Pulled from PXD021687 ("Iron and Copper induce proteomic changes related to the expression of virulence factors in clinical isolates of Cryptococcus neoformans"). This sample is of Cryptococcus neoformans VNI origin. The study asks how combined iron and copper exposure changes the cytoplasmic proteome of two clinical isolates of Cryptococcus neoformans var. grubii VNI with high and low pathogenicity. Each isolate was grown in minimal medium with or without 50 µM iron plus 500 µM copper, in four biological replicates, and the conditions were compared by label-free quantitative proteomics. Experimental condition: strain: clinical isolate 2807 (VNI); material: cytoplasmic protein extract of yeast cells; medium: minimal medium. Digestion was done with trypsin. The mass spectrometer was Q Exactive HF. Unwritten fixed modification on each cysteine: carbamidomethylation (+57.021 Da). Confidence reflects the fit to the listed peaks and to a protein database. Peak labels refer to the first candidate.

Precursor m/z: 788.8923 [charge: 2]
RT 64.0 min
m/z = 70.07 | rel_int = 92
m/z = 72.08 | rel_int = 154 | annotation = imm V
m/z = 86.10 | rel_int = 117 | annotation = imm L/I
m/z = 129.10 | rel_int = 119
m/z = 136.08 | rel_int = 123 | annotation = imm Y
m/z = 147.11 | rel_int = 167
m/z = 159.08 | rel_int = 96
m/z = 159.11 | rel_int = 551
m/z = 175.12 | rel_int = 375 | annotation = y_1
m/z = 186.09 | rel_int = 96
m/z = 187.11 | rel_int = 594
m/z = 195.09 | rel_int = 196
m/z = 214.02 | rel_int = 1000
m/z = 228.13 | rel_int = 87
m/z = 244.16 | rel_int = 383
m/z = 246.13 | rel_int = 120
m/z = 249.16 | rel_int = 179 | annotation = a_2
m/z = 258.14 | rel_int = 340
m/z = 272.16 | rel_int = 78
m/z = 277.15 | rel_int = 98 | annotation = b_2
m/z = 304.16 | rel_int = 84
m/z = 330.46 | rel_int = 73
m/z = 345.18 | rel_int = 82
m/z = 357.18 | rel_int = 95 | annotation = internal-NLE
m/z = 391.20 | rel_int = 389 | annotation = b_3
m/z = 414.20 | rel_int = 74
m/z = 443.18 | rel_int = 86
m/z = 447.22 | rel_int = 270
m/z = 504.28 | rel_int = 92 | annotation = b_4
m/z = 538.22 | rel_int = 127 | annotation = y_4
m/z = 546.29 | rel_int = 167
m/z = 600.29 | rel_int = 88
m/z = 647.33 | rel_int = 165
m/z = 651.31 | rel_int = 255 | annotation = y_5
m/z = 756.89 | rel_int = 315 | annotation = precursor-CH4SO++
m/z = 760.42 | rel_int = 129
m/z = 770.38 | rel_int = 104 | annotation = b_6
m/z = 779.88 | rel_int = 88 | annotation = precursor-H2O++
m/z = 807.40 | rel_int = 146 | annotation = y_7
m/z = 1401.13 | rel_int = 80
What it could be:
1. LYNLEHGVLTM[+15.9949]DR (prob. 0.99)
Chemical formula: C68H109N19O22S
Mass error: -0.9 ppm
Bond coverage: 7 of 12
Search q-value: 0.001
Order not fixed by the main ion series: L1-Y2, E5-H6, G7-V8, T10-D12